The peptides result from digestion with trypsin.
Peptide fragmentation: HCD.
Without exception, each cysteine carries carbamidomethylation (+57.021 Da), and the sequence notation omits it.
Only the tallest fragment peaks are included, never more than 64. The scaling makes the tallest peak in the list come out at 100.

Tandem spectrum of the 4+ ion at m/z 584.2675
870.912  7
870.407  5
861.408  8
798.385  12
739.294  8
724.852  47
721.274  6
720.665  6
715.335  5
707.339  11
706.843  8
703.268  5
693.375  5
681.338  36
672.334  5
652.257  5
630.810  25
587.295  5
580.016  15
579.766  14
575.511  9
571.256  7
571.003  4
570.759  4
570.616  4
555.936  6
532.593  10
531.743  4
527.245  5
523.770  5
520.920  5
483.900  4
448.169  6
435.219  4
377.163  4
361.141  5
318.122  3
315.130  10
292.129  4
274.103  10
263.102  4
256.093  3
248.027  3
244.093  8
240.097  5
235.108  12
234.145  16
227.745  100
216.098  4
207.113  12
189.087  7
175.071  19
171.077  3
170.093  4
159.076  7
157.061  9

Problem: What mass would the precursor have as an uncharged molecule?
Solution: The expression (m/z − 1.00728) × 4 evaluates to 2333.041 Da.

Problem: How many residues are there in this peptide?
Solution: A total of 23 residues.

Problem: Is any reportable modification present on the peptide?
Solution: No, none to report.

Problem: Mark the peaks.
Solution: {"157.061": "b2-H2O", "159.076": "internal SA", "171.077": "internal ST-H2O", "175.071": "b2", "189.087": "internal ST", "207.113": "internal SF-CO", "216.098": "internal SQ", "234.145": "y2", "235.108": "internal SF", "244.093": "b3-H2O", "256.093": "internal SAD-H2O", "263.102": "internal DF", "274.103": "internal SAD", "292.129": "internal FGS", "315.130": "b4-H2O", "448.169": "b5", "532.593": "y15+++", "579.766": "precursor-H2O++++", "580.016": "precursor-NH3++++", "587.295": "y11++", "630.810": "y12++", "652.257": "b7", "672.334": "y13-H2O++", "681.338": "y13++", "693.375": "y7", "720.665": "y21+++", "721.274": "b8-H2O", "724.852": "y14++", "739.294": "b8", "798.385": "y15++", "861.408": "y17-H2O++", "870.407": "y17++", "870.912": "y17++ isotope"}

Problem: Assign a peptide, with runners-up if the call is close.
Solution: SSSADFGSFSTSQSHQTASTVSK, 99%

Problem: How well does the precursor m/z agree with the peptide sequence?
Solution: m/z calculated: 584.2675. Resulting error: +0.1 ppm.

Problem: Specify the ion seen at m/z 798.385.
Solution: Ion: y15++. m/z: 798.385. Corresponds to the last 15 residues (FSTSQSHQTASTVSK), charge 2+.

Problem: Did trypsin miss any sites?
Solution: No site was missed.